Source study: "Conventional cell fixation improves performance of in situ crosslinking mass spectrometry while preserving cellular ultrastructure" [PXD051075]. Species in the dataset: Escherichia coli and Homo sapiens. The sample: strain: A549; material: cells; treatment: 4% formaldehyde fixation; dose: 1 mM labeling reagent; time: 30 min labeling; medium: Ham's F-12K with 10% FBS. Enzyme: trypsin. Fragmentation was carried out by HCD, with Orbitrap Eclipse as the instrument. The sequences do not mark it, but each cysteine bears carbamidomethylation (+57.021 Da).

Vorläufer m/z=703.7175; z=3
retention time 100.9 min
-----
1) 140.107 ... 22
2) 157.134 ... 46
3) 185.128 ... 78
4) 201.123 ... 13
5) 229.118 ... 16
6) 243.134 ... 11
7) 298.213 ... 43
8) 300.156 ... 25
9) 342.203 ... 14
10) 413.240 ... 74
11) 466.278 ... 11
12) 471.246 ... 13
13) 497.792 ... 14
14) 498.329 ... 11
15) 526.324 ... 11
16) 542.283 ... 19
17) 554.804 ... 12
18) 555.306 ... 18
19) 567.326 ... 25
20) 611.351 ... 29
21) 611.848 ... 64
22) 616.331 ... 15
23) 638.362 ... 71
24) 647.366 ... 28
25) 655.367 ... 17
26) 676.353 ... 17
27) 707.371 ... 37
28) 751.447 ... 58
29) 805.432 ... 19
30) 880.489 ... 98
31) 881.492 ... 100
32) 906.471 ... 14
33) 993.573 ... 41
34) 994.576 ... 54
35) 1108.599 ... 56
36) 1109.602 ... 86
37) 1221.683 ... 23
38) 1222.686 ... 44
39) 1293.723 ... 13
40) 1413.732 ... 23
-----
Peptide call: LK[+56.0262]MAPVPLDDSNRPASLTK - possible
Neutral mass: 2108.131 Da
Peaks accounted for: 298.213: b_2+, 707.371: y_13++, 805.432: y_15++, 906.471: y_17++, 1413.732: y_13+